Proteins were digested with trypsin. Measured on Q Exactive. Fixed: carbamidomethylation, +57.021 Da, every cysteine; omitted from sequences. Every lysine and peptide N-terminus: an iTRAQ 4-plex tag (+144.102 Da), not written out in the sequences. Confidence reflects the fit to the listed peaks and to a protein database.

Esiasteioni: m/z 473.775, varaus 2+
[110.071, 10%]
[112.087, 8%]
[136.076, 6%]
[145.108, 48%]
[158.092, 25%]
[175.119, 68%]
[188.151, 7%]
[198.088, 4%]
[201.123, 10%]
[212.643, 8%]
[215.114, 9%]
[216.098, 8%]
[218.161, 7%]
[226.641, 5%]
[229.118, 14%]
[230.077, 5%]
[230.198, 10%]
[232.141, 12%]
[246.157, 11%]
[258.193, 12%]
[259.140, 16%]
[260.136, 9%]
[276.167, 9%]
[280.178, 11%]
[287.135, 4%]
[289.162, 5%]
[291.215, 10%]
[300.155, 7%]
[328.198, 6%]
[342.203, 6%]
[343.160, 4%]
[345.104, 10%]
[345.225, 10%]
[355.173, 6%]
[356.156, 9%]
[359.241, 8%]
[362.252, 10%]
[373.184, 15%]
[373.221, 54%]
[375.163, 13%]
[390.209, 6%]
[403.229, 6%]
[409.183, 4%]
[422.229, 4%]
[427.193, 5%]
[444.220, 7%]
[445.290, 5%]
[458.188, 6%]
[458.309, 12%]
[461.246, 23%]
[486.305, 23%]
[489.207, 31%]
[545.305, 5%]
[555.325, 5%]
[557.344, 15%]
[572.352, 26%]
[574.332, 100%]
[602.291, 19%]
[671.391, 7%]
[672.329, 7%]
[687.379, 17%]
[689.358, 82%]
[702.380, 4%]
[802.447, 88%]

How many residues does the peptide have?
7 residues in total.

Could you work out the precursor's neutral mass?
Subtract 1.00728 from the m/z and multiply the result by 2: 945.535 Da.

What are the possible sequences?
IDIANTR
Assignment confidence: 0.99

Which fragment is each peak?
| m/z | ion |
|---|---|
| 175.119 | y1 |
| 276.167 | y2 |
| 390.209 | y3 |
| 461.246 | y4 |
| 574.332 | y5 |
| 689.358 | y6 |
| 258.193 | b1 |
| 373.221 | b2 |
| 486.305 | b3 |
| 557.344 | b4 |
| 671.391 | b5 |
| 158.092 | y1-NH3 |
| 259.140 | y2-NH3 |
| 373.184 | y3-NH3 |
| 444.220 | y4-NH3 |
| 672.329 | y6-NH3 |
| 230.198 | a1 |
| 345.225 | a2 |
| 458.309 | a3 |
| 198.088 | NT-H2O internal |
| 201.123 | DI-CO internal |
| 216.098 | NT internal |
| 229.118 | DI internal |
| 287.135 | ANT internal |
| 300.155 | DIA internal |
| 112.087 | immonium R-NH3 |
| 145.108 | whole tag |

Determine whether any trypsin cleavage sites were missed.
Missed sites: 0.

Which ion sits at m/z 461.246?
Ion y4 is the peak at m/z 461.246: the last 4 residues (ANTR), charge 1+.

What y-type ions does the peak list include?
y1, y2, y3, y4, y5 and y6.